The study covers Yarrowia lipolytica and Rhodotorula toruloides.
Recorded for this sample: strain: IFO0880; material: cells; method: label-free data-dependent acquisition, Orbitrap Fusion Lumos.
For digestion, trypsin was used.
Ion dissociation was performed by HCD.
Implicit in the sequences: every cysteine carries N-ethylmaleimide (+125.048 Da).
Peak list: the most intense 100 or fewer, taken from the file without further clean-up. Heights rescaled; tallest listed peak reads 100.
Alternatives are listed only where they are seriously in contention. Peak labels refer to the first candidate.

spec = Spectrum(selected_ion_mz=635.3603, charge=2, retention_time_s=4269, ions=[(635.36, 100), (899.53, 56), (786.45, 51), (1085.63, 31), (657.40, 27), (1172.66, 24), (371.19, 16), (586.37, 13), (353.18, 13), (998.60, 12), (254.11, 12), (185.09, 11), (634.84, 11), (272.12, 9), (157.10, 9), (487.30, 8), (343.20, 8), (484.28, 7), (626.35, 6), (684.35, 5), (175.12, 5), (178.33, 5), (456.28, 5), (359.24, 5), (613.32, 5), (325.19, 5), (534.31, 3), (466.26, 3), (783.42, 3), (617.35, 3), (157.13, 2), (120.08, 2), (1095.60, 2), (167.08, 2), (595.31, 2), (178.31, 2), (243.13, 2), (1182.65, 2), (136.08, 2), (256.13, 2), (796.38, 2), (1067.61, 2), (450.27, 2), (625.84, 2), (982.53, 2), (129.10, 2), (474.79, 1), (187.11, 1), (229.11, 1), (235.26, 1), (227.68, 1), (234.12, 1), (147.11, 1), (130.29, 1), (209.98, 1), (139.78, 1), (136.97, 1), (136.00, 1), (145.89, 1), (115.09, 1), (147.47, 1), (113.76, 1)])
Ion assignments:
175.12: y1
359.24: y3
487.30: y4
586.37: y5
657.40: y6
786.45: y7
899.53: y8
450.27: y8^2
998.60: y9
1085.63: y10
1172.66: y11
185.09: b2
272.12: b3
371.19: b4
484.28: b5
613.32: b6
684.35: b7
783.42: b8
1095.60: b11
1067.61: y10-H2O
534.31: y10-H2O^2
167.08: b2-H2O
254.11: b3-H2O
353.18: b4-H2O
466.26: b5-H2O
595.31: b6-H2O
157.10: a2
343.20: a4
456.28: a5
626.35: prec-H2O^2
635.36: prec^2
187.11: int(SV)
243.13: int(LE)
Proposed peptide: PSSVLEAVQALR (99%)
Modifications: none | Bonds covered: 10 of 11